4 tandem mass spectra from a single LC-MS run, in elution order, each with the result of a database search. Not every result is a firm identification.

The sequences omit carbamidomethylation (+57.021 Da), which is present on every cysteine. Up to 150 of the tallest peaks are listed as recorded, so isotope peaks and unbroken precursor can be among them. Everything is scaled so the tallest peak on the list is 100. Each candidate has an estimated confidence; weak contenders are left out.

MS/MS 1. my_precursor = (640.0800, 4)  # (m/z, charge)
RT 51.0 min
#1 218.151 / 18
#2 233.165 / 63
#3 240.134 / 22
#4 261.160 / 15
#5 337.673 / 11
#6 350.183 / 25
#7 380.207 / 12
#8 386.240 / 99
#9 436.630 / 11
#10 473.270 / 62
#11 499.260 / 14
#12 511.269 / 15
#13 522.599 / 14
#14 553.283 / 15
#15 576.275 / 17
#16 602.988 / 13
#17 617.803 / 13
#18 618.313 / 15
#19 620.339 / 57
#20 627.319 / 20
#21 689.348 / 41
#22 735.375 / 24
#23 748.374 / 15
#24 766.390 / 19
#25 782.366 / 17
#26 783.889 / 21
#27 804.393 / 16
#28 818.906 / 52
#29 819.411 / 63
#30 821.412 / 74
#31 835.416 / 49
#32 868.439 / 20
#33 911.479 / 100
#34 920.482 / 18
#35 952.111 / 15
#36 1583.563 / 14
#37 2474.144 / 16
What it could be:
- FIKGQQGQAEAAHQAAVSNFSPAAK selected as M+1 (confidence 65%)
- FIKGQQGQ[Deamidated]AEAAHQAAVSNFSPAAK (confidence 15%)
- FIKGQQ[Deamidated]GQAEAAHQAAVSNFSPAAK (confidence 5%)
- FIKGQ[Deamidated]QGQAEAAHQAAVSNFSPAAK (confidence 5%)
Protein's organism: Caenorhabditis elegans | Neutral mass: 2556.291 Da (M+1 peak)
Ions assigned, assuming the first:
218.151  y2
386.240  y4
473.270  y5
620.339  y6
821.412  y8
920.482  y9
735.375  y15^2
835.416  y17^2
261.160  b2
380.207  b7^2
522.599  b15^3
818.906  b16^2
868.439  b17^2
804.393  y8-NH3
233.165  a2
240.134  internal PAA
819.411  b16^2 iso1

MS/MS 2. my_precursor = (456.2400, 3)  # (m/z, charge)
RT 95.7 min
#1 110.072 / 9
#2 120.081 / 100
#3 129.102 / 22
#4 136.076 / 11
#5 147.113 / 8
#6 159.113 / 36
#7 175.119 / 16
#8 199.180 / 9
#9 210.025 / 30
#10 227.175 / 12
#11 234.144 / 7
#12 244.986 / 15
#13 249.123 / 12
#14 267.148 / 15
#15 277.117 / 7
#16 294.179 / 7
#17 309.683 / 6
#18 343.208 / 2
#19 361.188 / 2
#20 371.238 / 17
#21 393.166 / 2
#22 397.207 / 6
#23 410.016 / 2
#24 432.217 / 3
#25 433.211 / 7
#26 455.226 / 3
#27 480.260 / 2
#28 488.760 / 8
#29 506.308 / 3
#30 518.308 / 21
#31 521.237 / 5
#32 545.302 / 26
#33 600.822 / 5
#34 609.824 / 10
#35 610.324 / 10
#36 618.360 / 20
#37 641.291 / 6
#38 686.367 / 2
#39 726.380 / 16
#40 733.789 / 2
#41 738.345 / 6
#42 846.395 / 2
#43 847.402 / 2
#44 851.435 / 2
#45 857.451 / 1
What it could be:
- FELLCGFRPAR selected as M+1 (confidence 90%)
Theoretical neutral mass: 1364.7023 Da | Neutral mass: 1365.698 Da (M+1 peak)
Ions assigned:
175.119  y1
343.208  y3
432.217  y7^2
488.760  y8^2
545.302  y9^2
609.824  y10^2
277.117  b2
686.367  y6-NH3
846.395  y7-NH3
600.822  y10-H2O^2
249.123  a2
120.081  F immonium
610.324  y10^2 iso1
847.402  y7-NH3 iso1

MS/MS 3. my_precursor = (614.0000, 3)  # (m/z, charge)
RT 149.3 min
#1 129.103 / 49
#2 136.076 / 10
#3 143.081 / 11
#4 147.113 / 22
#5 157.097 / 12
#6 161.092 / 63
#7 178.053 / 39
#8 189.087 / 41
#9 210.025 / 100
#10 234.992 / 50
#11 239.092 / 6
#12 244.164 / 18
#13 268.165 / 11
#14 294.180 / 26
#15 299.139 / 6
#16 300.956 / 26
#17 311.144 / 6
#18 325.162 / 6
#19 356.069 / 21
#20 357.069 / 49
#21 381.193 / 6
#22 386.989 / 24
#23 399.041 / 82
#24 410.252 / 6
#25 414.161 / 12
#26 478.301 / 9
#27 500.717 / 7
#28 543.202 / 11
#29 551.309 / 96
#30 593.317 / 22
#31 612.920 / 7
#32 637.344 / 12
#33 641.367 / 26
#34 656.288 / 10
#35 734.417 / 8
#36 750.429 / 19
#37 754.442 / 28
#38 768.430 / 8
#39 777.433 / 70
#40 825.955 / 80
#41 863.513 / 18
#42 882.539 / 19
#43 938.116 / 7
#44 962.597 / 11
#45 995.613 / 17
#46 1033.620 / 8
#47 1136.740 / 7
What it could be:
- TSPSNDELLKLYALFK selected as M+1 (confidence 99%)
Theoretical neutral mass: 1837.9826 Da | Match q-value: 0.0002 | Protein's organism: Caenorhabditis elegans | Neutral mass: 1838.978 Da (M+1 peak)
Ions assigned:
147.113  y1
294.180  y2
478.301  y4
641.367  y5
754.442  y6
882.539  y7
995.613  y8
777.433  y13^2
825.955  y14^2
189.087  b2
129.103  y1-H2O
768.430  y13-H2O^2
161.092  a2
414.161  internal PSND
543.202  internal PSNDE
656.288  internal PSNDEL
136.076  Y immonium

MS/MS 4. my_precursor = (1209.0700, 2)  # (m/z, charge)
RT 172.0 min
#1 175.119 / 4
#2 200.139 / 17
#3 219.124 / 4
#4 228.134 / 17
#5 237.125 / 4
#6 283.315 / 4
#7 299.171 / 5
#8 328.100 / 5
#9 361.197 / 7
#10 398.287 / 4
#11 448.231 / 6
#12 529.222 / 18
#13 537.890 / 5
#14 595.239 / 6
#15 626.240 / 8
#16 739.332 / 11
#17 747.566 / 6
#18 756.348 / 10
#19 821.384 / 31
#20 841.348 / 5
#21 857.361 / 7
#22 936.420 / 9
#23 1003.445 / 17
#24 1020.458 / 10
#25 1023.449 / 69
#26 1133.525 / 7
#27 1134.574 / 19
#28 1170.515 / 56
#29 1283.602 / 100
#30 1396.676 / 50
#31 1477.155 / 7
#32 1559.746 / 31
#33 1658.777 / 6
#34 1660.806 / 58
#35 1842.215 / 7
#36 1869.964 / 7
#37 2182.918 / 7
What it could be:
- NIADDNITYILFSDSTNASWR selected as M+1 (confidence 98%)
Theoretical neutral mass: 2415.1343 Da | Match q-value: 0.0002 | Protein's organism: Caenorhabditis elegans | Neutral mass: 2416.125 Da (M+1 peak)
Ions assigned:
175.119  y1
361.197  y2
448.231  y3
821.384  y7
936.420  y8
1023.449  y9
1170.515  y10
1283.602  y11
1396.676  y12
1559.746  y13
1660.806  y14
228.134  b2
299.171  b3
529.222  b5
756.348  b7
1020.458  b9
1133.525  b10
626.240  b6-NH3
739.332  b7-NH3
1003.445  b9-NH3
200.139  a2

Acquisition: Source species: Caenorhabditis elegans. About 4000 worms per sample lysed with a TissueLyser II, in-solution tryptic digestion, micro-SPE clean-up, LC-MS/MS on a Q Exactive. Sample conditions: material: whole worms; extract: tryptic digest of worm lysate. Digested with trypsin. Analysis was carried out on Q Exactive.